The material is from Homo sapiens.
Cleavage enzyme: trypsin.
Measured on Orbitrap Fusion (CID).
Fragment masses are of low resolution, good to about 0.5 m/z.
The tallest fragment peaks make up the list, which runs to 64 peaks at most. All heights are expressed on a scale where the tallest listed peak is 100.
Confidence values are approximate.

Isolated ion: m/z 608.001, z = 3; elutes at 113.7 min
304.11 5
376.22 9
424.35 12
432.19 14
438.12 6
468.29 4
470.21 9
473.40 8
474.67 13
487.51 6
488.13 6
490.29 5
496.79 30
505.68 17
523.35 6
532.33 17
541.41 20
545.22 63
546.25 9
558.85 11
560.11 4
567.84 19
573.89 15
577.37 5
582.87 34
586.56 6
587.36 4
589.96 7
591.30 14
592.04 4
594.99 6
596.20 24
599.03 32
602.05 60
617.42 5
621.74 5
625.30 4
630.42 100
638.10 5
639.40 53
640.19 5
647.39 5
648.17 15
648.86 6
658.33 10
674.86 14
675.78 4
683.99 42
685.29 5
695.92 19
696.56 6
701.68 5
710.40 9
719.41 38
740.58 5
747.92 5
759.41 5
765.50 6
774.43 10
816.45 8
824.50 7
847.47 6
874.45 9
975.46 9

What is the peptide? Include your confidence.
(+229.16)-VLNQYTDTIIQER (secure)

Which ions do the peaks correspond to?
y2 at 304.11; b2-H2O or b5^2+ at 424.35; y3 at 432.19; b6^2+ at 474.67; y8^2+ at 488.13; b7^2+ at 532.33; y4 at 545.22; y4 isotope at 546.25; b8-H2O^2+ at 573.89; b8^2+ at 582.87; p-H2O^3+ at 602.05; b9-H2O^2+ at 630.42; b9^2+ at 639.40; y5 at 658.33; b10^2+ at 695.92; y6 at 759.41; b12^2+ at 824.50; b5 at 847.47; y7 at 874.45; y8 at 975.46

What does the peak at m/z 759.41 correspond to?
m/z 759.41 represents y6, namely the last 6 residues (TIIQER), charge 1+.

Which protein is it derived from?
Cytochrome P450 4X1 (CYP4X1, Q8N118), residues 253 to 265.

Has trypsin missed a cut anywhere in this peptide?
No, none.